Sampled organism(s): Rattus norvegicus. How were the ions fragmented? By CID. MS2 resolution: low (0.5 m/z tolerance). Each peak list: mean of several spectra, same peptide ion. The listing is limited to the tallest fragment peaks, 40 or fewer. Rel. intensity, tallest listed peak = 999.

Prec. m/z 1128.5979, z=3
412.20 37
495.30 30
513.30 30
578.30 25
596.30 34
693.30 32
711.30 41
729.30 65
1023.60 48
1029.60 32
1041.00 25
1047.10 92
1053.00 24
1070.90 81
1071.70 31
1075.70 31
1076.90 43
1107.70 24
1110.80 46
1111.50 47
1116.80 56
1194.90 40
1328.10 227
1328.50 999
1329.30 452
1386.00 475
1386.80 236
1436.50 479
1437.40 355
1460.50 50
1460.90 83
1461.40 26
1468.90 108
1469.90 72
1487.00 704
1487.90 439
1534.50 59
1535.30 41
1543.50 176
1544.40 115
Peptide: GVAALTTDPAVQAIVLDTASDALDKASSLIEEAK (60%)
Explained peaks:
412.20 37 b5
495.30 30 b6-H2O
513.30 30 b6
578.30 25 none
596.30 34 none
693.30 32 none
711.30 41 b8-H2O
729.30 65 b8
1023.60 48 none
1029.60 32 none
1041.00 25 b22^2
1047.10 92 y31-H2O^3
1053.00 24 y31^3
1070.90 81 y32-H2O^3 or y32-NH3^3
1071.70 31 none
1075.70 31 y10
1076.90 43 y32^3
1107.70 24 b12-NH3
1110.80 46 none
1111.50 47 none
1116.80 56 none
1194.90 40 y23^2
1328.10 227 none
1328.50 999 y26^2
1329.30 452 none
1386.00 475 y27^2
1386.80 236 none
1436.50 479 y28^2
1437.40 355 none
1460.50 50 none
1460.90 83 none
1461.40 26 none
1468.90 108 none
1469.90 72 none
1487.00 704 y29^2
1487.90 439 none
1534.50 59 y30-H2O^2
1535.30 41 none
1543.50 176 y30^2
1544.40 115 none